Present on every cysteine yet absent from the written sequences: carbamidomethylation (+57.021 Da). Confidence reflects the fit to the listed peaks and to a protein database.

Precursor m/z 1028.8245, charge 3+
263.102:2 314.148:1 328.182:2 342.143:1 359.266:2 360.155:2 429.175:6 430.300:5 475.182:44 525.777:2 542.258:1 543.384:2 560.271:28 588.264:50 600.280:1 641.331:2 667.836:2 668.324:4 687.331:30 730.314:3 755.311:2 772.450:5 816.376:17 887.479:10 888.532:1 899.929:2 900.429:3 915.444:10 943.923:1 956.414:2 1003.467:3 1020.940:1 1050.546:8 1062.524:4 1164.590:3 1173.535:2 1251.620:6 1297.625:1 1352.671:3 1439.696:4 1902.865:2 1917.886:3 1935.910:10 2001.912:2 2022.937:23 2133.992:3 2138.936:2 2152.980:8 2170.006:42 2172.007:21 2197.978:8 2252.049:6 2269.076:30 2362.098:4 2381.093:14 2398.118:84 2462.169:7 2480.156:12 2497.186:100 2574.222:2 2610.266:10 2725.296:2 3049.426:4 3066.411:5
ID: (-17.03)-QTFDIVEVFSHPDFSTSNYDNDIALVK (firm)
Formula: C140H202N32O47; Calculated mass: 3083.4400 Da; Mass error: +3.8 ppm; Share of listed intensity explained: 88%; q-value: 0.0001; Precursor neutral mass: 3083.452 Da; Order not shown by the fragments: Q1-F3, P12-F14, N21-D22, L25-K27
Annotation: 359.27 is y(3), 430.30 is y(4), 543.38 is y(5), 772.45 is y(7), 887.48 is y(8), 1050.55 is y(9), 525.78 is y(9)++, 1164.59 is y(10), 1251.62 is y(11), 1352.67 is y(12), 1439.70 is y(13), 899.93 is y(16)++, 1935.91 is y(17), 2022.94 is y(18), 2170.01 is y(19), 2269.08 is y(20), 2398.12 is y(21), 2497.19 is y(22), 2610.27 is y(23), 2725.30 is y(24), 360.16 is b(3), 475.18 is b(4), 588.26 is b(5), 687.33 is b(6), 816.38 is b(7), 915.44 is b(8), 2197.98 is b(19), 667.84 is y(12)-H2O++, 668.32 is y(12)-NH3++, 1917.89 is y(17)-H2O, 1003.47 is y(18)-NH3++, 2152.98 is y(19)-NH3, 2252.05 is y(20)-NH3, 2381.09 is y(21)-NH3, 2480.16 is y(22)-NH3, 342.14 is b(3)-H2O, 1902.87 is b(17)-H2O, 560.27 is a(5), 263.10 is int(FD), 900.43 is y(16)++ 13C

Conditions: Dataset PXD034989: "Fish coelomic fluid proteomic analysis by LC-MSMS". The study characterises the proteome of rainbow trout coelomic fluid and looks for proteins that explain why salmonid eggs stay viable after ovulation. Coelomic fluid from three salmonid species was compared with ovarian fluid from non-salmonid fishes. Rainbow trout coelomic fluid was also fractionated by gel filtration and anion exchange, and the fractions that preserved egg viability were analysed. Proteolysis: trypsin. The instrument in this experiment was timsTOF Pro.